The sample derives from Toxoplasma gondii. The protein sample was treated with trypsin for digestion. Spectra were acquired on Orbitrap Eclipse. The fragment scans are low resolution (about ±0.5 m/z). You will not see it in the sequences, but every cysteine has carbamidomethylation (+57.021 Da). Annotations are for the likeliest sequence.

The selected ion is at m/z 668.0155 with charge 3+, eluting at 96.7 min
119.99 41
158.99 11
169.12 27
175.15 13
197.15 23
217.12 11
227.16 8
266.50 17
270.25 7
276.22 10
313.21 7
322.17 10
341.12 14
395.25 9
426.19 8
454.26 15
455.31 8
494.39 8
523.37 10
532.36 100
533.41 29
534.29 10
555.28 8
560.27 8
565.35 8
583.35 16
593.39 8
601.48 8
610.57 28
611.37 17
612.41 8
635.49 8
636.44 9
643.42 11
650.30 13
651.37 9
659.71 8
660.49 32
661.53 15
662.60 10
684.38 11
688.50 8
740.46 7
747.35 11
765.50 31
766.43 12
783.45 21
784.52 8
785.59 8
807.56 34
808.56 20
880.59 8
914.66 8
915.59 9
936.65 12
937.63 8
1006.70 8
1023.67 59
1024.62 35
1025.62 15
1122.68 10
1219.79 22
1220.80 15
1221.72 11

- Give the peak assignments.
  {"175.15": "y1 +R", "322.17": "y2 +F", "532.36": "y4 +PI", "660.49": "y5 +Q", "807.56": "y6 +F", "936.65": "y7 +E", "1023.67": "y8 +S", "1122.68": "y9 +V", "1219.79": "y10 +P", "610.57": "y10^2+", "915.59": "y16^2+", "270.25": "b3 +DGP", "341.12": "b4 +A", "454.26": "b5 +L", "583.35": "b6 +E", "684.38": "b7 +T", "783.45": "b8 +V", "880.59": "b9 +P", "914.66": "b17^2+", "643.42": "y5-NH3", "601.48": "y10-H2O^2+", "565.35": "b6-H2O", "765.50": "b8-H2O", "313.21": "a4", "555.28": "a6", "119.99": "imm. F", "533.41": "y4 M+1", "661.53": "y5 M+1", "766.43": "b8-H2O M+1", "808.56": "y6 M+1", "937.63": "y7 M+1", "1024.62": "y8 M+1", "1220.80": "y10 M+1"}

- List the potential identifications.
  DGPALETVPVSEFQPIFR
P(correct): 0.99

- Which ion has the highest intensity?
  You are looking at y4 at m/z 532.36, which corresponds to the last 4 residues (PIFR), charge 1+.

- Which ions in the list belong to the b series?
  b3, b4, b5, b6, b7, b8, b9 and b17.